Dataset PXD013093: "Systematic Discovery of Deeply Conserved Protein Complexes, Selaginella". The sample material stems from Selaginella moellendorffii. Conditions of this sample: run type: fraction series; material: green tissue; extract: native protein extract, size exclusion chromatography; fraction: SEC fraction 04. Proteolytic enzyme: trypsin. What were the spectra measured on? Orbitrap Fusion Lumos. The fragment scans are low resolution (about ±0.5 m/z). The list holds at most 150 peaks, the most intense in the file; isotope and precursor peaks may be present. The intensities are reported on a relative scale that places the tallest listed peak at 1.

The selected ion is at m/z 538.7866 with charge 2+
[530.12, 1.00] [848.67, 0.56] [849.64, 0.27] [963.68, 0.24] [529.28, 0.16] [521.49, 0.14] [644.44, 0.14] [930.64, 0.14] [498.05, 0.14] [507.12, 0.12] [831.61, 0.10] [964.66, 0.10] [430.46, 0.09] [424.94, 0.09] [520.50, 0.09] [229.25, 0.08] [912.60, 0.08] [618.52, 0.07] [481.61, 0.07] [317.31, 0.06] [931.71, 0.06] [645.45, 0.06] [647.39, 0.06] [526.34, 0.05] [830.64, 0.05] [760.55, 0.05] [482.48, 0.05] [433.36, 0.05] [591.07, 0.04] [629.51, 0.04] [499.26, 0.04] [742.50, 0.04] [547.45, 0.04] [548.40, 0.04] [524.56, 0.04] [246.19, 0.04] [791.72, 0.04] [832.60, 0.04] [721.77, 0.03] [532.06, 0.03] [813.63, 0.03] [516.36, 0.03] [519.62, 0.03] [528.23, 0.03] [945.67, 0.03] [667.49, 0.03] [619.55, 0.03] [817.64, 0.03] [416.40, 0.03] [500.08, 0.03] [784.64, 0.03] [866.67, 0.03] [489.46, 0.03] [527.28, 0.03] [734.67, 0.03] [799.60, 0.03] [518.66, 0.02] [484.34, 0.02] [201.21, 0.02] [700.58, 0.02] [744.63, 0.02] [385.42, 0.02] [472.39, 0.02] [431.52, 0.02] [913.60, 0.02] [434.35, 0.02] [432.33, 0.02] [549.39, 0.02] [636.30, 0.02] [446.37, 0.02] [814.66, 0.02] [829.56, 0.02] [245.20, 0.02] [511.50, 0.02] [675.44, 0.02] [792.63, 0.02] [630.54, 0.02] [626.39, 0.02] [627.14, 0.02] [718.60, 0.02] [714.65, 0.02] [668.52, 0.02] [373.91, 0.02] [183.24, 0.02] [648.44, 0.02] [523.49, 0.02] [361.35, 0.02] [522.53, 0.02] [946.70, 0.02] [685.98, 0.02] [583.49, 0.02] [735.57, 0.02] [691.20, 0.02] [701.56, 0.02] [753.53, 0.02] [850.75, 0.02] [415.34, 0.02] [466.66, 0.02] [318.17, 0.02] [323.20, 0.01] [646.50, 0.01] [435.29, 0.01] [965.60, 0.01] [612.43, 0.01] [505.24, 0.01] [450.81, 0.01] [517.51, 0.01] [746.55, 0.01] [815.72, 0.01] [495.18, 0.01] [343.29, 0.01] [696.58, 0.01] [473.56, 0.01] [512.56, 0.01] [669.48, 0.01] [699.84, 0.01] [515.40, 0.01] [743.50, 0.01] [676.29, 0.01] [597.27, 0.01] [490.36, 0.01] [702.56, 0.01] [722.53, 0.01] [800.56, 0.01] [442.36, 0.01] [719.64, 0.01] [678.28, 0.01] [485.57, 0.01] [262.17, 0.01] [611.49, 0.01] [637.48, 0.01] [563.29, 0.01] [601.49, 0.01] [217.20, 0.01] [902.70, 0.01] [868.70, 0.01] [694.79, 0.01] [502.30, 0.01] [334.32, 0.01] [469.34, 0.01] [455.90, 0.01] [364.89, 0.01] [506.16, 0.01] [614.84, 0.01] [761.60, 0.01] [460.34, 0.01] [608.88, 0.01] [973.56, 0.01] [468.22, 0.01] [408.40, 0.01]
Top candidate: IDGM[Oxidation]DVLAVK (prob. 0.99)
Formula: C46H81N11O16S
Calculated mass: 1075.5583 Da
Precursor mass error: +0.3 ppm
Explained intensity: 56%
Backbone bonds with an ion: 9 of 9
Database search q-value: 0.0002
Observed mass: 1075.559 Da
Ions assigned:
- a2, 201.21
- y2, 246.19
- y3, 317.31
- y8 2+, 424.94
- y4, 430.46
- y4 13C, 431.52
- b4, 433.36
- y5, 529.28
- precursor-H2O 2+, 530.12
- y6, 644.44
- y6 13C, 645.45
- b6, 647.39
- b6 13C, 648.44
- b7-H2O, 742.50
- b7-H2O 13C, 743.50
- b7, 760.55
- b7 13C, 761.60
- y7, 791.72
- y7 13C, 792.63
- y8-H2O, 830.64
- b8, 831.61
- b8 13C, 832.60
- y8, 848.67
- y8 13C, 849.64
- b9-H2O, 912.60
- b9-H2O 13C, 913.60
- b9, 930.64
- b9 13C, 931.71
- y9-H2O, 945.67
- y9-H2O 13C, 946.70
- y9, 963.68
- y9 13C, 964.66